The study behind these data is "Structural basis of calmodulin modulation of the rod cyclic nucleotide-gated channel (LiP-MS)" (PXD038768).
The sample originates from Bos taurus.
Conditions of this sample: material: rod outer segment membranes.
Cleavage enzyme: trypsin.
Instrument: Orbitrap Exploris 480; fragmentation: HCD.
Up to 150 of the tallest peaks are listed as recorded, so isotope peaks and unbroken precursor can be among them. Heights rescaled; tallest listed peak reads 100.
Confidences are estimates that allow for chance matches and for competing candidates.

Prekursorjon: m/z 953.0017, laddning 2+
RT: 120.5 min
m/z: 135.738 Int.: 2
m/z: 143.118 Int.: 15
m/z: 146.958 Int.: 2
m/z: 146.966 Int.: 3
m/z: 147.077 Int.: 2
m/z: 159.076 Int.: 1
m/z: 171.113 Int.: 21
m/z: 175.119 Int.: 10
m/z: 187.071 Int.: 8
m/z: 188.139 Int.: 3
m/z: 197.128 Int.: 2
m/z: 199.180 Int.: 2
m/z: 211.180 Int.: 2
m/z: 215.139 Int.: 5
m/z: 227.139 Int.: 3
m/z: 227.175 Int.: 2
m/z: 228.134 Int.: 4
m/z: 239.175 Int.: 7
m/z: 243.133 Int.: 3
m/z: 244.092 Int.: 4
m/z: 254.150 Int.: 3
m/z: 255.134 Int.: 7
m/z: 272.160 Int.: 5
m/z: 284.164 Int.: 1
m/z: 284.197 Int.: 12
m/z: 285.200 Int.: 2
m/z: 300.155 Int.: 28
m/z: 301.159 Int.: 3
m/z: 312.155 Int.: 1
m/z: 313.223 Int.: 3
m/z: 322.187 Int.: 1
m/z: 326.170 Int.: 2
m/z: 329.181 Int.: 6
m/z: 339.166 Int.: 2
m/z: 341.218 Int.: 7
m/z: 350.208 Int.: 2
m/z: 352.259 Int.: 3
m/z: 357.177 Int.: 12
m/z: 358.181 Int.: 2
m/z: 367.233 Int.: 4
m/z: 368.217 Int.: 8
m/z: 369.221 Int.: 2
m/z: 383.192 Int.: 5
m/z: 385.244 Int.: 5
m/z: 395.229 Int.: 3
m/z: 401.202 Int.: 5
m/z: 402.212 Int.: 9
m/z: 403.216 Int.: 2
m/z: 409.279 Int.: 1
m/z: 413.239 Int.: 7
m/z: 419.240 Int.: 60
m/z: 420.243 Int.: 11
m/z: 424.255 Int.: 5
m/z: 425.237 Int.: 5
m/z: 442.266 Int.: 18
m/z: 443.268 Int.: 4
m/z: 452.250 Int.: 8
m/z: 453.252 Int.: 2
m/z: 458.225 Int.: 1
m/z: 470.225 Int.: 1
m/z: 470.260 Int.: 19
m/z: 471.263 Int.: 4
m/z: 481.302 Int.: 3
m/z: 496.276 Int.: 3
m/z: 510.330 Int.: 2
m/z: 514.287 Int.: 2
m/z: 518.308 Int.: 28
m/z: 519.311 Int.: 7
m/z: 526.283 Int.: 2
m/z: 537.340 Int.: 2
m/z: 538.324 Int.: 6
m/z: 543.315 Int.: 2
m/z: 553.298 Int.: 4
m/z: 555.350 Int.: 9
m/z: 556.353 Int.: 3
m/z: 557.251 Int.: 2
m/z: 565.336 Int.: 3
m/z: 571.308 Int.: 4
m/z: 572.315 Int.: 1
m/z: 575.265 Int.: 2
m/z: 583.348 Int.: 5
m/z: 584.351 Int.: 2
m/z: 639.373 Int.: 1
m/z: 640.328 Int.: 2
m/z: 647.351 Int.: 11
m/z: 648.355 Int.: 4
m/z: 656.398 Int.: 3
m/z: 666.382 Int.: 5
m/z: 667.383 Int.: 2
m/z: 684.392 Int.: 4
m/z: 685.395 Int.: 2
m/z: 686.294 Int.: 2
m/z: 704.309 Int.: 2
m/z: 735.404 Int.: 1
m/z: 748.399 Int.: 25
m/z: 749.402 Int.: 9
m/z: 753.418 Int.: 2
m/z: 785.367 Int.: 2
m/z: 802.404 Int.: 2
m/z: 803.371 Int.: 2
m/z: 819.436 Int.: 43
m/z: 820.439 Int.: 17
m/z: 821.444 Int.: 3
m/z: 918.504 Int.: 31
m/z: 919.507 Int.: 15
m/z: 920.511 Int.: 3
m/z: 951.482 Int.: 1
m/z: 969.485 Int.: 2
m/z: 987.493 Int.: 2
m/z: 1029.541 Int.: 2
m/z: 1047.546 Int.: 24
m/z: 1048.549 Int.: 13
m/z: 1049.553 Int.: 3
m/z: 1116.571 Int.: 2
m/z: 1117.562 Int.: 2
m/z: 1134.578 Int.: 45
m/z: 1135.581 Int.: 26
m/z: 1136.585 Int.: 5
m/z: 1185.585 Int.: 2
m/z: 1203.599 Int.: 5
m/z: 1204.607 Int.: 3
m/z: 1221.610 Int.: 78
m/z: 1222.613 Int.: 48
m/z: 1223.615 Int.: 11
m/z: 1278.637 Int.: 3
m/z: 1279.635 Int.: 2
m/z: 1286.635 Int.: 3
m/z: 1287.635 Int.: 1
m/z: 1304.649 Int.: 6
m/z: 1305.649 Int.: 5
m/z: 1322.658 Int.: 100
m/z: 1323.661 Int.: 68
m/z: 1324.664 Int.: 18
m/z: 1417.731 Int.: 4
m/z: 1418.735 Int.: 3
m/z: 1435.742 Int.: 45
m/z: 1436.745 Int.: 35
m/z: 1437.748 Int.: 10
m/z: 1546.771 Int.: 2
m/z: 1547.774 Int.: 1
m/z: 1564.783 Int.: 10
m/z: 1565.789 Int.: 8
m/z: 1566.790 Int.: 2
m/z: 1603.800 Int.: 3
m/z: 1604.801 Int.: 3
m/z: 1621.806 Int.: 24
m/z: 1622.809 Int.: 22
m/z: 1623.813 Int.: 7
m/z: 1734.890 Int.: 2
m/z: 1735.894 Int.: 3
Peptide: GLLGELTSSEVATEVPFR
Estimated confidence: confident, 99%
Alternatives: nothing close
PTMs: none | Elemental formula: C84H137N21O29 | Intensity explained: 88% | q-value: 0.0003 | From protein: S-arrestin (SAG, P08168) | Precursor neutral mass: 1903.989 Da
Assigned peaks:
1322.66 → y12
1221.61 → y11
1323.66 → y12 M+1
419.24 → y3
1222.61 → y11 M+1
1435.74 → y13
1134.58 → y10
819.44 → y7
1436.75 → y13 M+1
918.50 → y8
518.31 → y4
300.16 → int(LGE)
1135.58 → y10 M+1
748.40 → y6
1047.55 → y9
1621.81 → y15
1622.81 → y15 M+1
171.11 → b2
470.26 → b5
442.27 → a5
1324.66 → y12 M+2
820.44 → y7 M+1
143.12 → a2
919.51 → y8 M+1
1048.55 → y9 M+1
284.20 → b3
420.24 → y3 M+1
647.35 → y5
1223.62 → y11 M+2
175.12 → y1
1437.75 → y13 M+2
1564.78 → y14
555.35 → a6
749.40 → y6 M+1
402.21 → y3-NH3
452.25 → b5-H2O
187.07 → int(GE)
1565.79 → y14 M+1
1623.81 → y15 M+2
519.31 → y4 M+1
341.22 → b4
413.24 → int(LLGE)
1304.65 → y12-H2O
401.20 → int(GELT)
1136.59 → y10 M+2
1203.60 → y11-H2O
666.38 → b7-H2O
583.35 → b6
272.16 → int(VAT)
1305.65 → y12-H2O M+1
215.14 → int(LT)
684.39 → b7
471.26 → b5 M+1
1417.73 → y13-H2O
648.36 → y5 M+1
443.27 → a5 M+1
565.34 → b6-H2O
301.16 → int(LGE) M+1
1418.74 → y13-H2O M+1
1204.61 → y11-H2O M+1
243.13 → int(EL)
1604.80 → y15-H2O M+1
1603.80 → y15-H2O
821.44 → y7 M+2
254.15 → int(VAT-H2O)
556.35 → a6 M+1
656.40 → a7
920.51 → y8 M+2
313.22 → a4
1049.55 → y9 M+2
1735.89 → y16 M+1
969.49 → b10-H2O
1566.79 → y14 M+2
1734.89 → y16
1116.57 → y10-H2O
753.42 → b8-H2O
1029.54 → y9-H2O
197.13 → int(VP)
802.40 → y7-NH3
285.20 → b3 M+1
685.40 → b7 M+1
1546.77 → y14-H2O
584.35 → b6 M+1
453.25 → b5-H2O M+1
667.38 → b7-H2O M+1
403.22 → y3-NH3 M+1
227.18 → int(LL)
326.17 → int(EVP)
987.49 → b10
199.18 → int(LL-CO)
322.19 → y2
1547.77 → y14-H2O M+1
159.08 → int(GE-CO)